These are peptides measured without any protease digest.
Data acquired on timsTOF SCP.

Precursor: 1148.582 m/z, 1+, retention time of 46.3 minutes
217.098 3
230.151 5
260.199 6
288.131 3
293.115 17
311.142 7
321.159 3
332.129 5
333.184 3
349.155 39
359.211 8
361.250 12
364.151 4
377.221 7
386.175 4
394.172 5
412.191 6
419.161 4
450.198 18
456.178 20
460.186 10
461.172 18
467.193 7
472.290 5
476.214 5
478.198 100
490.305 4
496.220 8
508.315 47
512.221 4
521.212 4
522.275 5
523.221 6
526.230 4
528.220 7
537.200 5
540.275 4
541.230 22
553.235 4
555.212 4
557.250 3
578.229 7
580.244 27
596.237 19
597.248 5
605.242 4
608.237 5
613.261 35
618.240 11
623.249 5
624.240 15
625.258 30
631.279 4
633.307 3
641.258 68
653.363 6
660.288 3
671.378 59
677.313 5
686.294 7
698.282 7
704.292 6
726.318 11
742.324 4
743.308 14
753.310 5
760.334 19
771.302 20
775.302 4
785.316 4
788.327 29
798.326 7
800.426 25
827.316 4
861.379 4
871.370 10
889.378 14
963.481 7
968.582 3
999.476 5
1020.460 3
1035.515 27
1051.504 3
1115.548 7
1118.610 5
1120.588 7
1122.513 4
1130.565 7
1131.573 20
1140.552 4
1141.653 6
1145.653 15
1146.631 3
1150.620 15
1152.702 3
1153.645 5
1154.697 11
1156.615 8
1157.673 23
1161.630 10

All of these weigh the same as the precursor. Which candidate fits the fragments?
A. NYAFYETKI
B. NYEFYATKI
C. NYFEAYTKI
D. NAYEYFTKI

D, NAYEYFTKI.

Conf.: high, 99%
Explained peaks:
y2: 260.199
y3: 361.250
y4: 508.315
y5: 671.378
y6: 800.426
y7: 963.481
b3: 349.155
b4: 478.198
b5: 641.258
b6: 788.327
b7: 889.378
y4-H2O: 490.305
y5-H2O: 653.363
b4-H2O: 460.186
b4-NH3: 461.172
b5-H2O: 623.249
b5-NH3: 624.240
b6-NH3: 771.302
b7-H2O: 871.370
b8-H2O: 999.476
a3: 321.159
a4: 450.198
a5: 613.261
a6: 760.334
a7: 861.379
precursor-H2O: 1130.565
internal TK: 230.151
internal YE: 293.115
internal YF: 311.142
internal FTK-H2O: 359.211
internal AYE: 364.151
internal FTK: 377.221
internal YFT-H2O: 394.172
internal YFT: 412.191
internal YEY: 456.178
internal EYFT: 541.230